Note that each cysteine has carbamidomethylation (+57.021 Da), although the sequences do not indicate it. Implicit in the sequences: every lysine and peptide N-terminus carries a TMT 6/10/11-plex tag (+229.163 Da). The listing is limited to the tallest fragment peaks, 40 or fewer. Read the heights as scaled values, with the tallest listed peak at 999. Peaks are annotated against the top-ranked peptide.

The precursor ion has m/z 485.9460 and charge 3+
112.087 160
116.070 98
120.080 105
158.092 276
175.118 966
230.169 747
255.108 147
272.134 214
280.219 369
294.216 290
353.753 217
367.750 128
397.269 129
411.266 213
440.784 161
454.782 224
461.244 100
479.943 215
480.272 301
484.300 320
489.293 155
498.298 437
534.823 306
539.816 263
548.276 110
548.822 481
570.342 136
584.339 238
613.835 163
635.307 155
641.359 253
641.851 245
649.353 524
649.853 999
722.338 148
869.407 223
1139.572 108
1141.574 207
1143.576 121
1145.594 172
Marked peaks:
| m/z | ion |
|---|---|
| 175.12 | y1 +R |
| 461.24 | y4 +TAN |
| 548.28 | y5 +S |
| 635.31 | y6 +S |
| 722.34 | y7 +S |
| 869.41 | y8 +F |
| 294.22 | b1++ +K |
| 367.75 | b2++ +F |
| 411.27 | b3++ +S |
| 454.78 | b4++ +S |
| 498.30 | b5++ +S |
| 548.82 | b6++ +T |
| 584.34 | b7++ +A |
| 641.36 | b8++ +N |
| 158.09 | y1-NH3 |
| 272.13 | y2-NH3 |
| 489.29 | b5-H2O++ |
| 539.82 | b6-H2O++ |
| 479.94 | precursor-H2O+++ |
| 480.27 | precursor-NH3+++ |
| 112.09 | imm. R-NH3 |
| 120.08 | imm. F |
| 230.17 | cleaved tag |
Possible sequences:
- KFSSSTANR (0.99)
PTMs: only the fixed ones
Mass error: -5.9 ppm
Share of listed intensity explained: 59%
Bonds covered: 8 of 8
Species: Mus musculus
Residues the ladder does not order: none

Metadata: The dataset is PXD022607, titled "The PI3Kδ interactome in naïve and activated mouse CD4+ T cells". Species sampled: Mus musculus. The sample: material: CD4+ T cell blasts; extract: streptavidin affinity purification; mixed: p110δ-AviTag vs control pull-down, unstimulated vs TCR-stimulated. The protease here was trypsin. How were the spectra acquired? On Q Exactive Plus, using HCD.